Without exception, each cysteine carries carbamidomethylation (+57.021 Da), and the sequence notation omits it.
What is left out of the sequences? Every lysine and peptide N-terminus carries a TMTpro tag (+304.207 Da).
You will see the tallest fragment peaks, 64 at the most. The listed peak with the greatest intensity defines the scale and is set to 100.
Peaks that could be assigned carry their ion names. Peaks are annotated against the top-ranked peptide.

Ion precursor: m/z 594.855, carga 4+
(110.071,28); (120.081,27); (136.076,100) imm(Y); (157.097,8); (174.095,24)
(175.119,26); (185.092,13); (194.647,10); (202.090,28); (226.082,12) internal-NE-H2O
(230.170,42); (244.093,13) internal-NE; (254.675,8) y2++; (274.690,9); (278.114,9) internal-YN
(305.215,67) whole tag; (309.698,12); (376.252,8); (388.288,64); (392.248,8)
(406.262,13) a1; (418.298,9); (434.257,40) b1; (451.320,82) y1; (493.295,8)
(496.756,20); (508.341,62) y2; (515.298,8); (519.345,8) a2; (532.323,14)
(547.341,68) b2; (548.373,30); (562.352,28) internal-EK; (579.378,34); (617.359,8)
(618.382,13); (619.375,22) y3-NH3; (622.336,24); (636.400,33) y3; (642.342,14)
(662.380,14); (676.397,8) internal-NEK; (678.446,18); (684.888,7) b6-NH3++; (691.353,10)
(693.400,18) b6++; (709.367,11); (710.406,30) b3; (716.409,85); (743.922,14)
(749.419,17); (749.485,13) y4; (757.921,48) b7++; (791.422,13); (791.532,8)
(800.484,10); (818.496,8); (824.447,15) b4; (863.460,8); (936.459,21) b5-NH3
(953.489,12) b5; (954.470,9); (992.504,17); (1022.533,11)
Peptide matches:
- EIYNEKELLQGK	99%
Modified residues: only the fixed ones
Backbone bonds with an ion: 11 of 11
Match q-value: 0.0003
Stretches of unproven order: none
Looks chimeric with: TSESTGSLPSPFLR (3+), giving 175.119 -> y1; 493.295 -> b2; 532.323 -> y4; 622.336 -> b3; 709.367 -> b4; 716.409 -> y6; 954.470 -> b7

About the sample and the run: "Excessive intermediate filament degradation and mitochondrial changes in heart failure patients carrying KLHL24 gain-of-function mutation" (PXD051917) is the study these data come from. This one is from Homo sapiens. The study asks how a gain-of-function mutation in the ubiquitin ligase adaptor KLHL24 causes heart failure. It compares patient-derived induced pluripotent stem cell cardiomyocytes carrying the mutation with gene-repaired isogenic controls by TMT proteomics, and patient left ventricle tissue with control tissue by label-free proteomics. Enzyme used for proteolysis: trypsin. The mass spectrometer used was Orbitrap Exploris 480, with HCD as the fragmentation method.